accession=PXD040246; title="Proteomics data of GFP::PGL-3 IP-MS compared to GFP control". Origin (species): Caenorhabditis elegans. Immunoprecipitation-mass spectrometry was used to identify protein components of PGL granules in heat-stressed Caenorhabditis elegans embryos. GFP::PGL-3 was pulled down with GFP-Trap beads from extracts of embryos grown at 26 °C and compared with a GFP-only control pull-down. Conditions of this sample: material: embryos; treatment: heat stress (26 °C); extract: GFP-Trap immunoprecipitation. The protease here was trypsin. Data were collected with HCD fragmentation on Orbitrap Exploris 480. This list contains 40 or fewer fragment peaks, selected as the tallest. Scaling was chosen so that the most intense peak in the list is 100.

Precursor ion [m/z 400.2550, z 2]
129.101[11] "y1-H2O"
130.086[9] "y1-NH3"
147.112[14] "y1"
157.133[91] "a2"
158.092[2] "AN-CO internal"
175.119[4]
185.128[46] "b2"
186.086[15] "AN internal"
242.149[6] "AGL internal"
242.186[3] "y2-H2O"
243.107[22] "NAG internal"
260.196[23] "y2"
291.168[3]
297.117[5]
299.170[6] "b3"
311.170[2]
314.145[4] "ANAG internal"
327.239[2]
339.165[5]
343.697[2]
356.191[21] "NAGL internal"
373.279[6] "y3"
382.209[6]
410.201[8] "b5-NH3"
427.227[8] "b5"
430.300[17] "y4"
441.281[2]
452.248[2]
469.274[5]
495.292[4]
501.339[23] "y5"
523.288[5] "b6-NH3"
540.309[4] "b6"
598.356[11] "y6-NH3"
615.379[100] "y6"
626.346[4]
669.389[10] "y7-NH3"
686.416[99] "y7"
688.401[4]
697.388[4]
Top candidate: LANAGLLK (prob. 99%)
Elemental formula: C36H66N10O10
Precursor mass error: -1.1 ppm
Protein: Proliferating cell nuclear antigen (pcn-1, O02115)
Residues: 6-13
Measured neutral mass: 798.495 Da